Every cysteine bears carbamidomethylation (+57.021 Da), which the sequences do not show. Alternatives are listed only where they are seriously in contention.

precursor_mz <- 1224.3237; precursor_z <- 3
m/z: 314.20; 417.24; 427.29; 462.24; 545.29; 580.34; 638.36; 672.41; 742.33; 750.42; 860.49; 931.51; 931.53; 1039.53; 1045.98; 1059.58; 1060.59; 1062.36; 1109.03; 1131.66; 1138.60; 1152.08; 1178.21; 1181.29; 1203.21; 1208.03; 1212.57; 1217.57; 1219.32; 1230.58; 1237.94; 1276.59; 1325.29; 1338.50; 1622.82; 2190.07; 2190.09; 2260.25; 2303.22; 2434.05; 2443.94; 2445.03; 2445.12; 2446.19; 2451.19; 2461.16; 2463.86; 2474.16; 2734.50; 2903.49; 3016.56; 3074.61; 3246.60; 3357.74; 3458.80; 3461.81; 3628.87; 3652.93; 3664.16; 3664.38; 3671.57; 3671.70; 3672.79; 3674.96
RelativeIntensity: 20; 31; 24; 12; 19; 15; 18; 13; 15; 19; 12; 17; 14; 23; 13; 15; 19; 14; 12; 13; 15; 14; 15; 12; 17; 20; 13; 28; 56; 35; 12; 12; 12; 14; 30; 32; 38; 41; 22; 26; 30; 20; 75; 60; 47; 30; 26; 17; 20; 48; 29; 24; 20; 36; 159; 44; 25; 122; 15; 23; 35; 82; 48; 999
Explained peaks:
  314.20 b3+
  427.29 b4+
  580.34 b6-H2O+
  638.36 b7-NH3+
  750.42 y6+
  1039.53 y9+
  1138.60 y10+
  1152.08 y21++
  1622.82 y31++
  2190.09 y20+
  2260.25 b22+
  2303.22 y21+
  2903.49 y27+
  3016.56 y28+
  3357.74 y32+
  3458.80 y33+
What it could be:
1. IVTLNGGITEIVSALGHEKDIVGTDVTSTYPETLK | strong
Theoretical neutral mass: 3669.9353 Da
Mass error: +3.8 ppm
Share of listed intensity explained: 19%
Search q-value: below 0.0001
Protein match: Hemin ABC transporter substrate-binding protein (D1632_13135, A0A3M7L7H0)
Protein's organism: Chryseobacterium nematophagum
Order taken from the database: I1-V2, N5-G7, T9-A14, G16-V22, G23-D25, T27-T29, Y30-K35

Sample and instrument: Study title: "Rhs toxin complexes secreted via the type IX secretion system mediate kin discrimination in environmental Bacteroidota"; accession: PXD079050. Sample species: Chryseobacterium nematophagum. Peptides were produced with trypsin as the protease. Instrument | timsTOF HT.